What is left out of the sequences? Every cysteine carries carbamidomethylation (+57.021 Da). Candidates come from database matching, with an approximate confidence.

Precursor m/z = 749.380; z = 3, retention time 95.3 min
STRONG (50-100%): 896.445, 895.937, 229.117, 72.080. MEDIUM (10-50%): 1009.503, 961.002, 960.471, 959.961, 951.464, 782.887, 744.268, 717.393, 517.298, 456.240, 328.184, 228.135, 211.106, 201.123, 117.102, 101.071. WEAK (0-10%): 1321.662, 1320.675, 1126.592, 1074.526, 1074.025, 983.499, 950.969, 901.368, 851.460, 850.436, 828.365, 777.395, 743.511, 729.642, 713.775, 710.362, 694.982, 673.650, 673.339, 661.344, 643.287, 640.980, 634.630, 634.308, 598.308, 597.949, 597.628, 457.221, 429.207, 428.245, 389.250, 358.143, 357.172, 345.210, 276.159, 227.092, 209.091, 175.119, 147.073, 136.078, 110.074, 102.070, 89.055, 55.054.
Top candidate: VEVQPEMIGHYLGEFQLTR
Estimated confidence: 99%
Mods: none | Calculated mass: 2245.1201 Da | Bond coverage: 13 of 18 | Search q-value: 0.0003 | Species: Haloferax mediterranei | Precursor neutral mass: 2245.118 Da | Residues the ladder does not order: P5-E6, Y11-L12, G13-F15, L17-T18
Peaks accounted for: 72.080 imm(V), 101.071 imm(Q), 110.074 imm(H), 136.078 imm(Y), 175.119 y1, 201.123 a2, 211.106 b2-H2O, 228.135 VQ internal, 229.117 b2, 328.184 b3, 357.172 EVQ internal, 358.143 PEM internal, 389.250 y3, 428.245 a4, 456.240 b4, 517.298 y4, 673.339 y17^3+, 717.393 y12^2+, 782.887 y13^2+, 850.436 y7, 895.937 y15^2+, 896.445 y15^2+ M+1, 950.969 y16-H2O^2+, 951.464 y16-NH3^2+, 959.961 y16^2+, 960.471 y16^2+ M+1, 983.499 b9, 1009.503 y17^2+, 1074.025 y18^2+, 1074.526 y18^2+ M+1, 1126.592 y9, 1320.675 y11

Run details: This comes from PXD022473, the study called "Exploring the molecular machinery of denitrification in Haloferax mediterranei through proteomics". The sample was obtained from Haloferax mediterranei ATCC 33500. Sample conditions: strain: R-4 (ATCC 33500); material: membrane fraction (detergent micelles); genotype: wild type; treatment: anaerobic with 50 mM nitrate (denitrifying); time: 6 days anaerobic incubation; medium: 20% salt water with 0.5% yeast extract; extract: Triton X-100 solubilised membrane proteins; method: reversed-phase peptide LC, positive ESI QTOF, Auto MS/MS. Protease used: trypsin. Spectra were acquired by CID fragmentation.